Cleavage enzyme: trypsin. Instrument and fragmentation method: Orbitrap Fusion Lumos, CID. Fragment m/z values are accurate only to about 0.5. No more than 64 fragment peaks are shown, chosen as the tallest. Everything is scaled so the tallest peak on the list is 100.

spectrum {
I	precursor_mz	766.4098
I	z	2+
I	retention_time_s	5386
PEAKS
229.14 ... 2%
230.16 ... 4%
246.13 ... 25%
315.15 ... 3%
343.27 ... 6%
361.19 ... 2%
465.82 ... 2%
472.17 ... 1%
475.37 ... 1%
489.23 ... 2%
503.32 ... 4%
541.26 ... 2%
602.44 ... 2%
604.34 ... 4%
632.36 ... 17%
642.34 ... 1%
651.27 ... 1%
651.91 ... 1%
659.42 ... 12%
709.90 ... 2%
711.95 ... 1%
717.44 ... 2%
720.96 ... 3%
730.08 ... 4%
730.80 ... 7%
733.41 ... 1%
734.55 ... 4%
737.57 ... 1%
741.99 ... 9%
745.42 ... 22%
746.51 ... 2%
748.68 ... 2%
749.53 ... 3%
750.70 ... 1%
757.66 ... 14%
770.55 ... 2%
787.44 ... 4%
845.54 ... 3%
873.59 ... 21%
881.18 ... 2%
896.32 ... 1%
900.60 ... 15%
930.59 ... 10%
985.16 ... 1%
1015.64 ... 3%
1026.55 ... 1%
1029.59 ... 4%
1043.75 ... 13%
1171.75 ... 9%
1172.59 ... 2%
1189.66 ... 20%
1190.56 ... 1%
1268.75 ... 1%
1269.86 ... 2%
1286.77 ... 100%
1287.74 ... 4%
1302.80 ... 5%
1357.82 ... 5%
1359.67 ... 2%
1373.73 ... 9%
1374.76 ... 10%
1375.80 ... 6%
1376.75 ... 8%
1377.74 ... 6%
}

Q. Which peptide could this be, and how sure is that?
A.
1. (tmt)-LC(cam)ELQGLQDAR [0.99]

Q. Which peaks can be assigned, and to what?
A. y2 = 246.13, y5 = 602.44, y6 = 659.42, y7 = 787.44, y8 = 900.60, y9 = 1029.59, y10 = 1189.66, b2 = 503.32, b3 = 632.36, b4 = 745.42, b5 = 873.59, b6 = 930.59, b7 = 1043.75, b8 = 1171.75, b9 = 1286.77, b10 = 1357.82, y2-NH3 = 229.14, b9-H2O = 1268.75, b9-NH3 = 1269.86, a2 = 475.37, a3 = 604.34, a5 = 845.54, a7 = 1015.64, parent-H2O²⁺ = 757.66, b4 13C = 746.51, y10 13C = 1190.56, b9 13C = 1287.74

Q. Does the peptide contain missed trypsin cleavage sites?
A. Missed cleavages: none.

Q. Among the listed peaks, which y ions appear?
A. y2, y5, y6, y7, y8, y9 and y10.

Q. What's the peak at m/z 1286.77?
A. mz=1286.77; ion=b9; description=the first 9 residues (LCELQGLQD), charge 1+

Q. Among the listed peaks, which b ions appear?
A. b2, b3, b4, b5, b6, b7, b8, b9 and b10.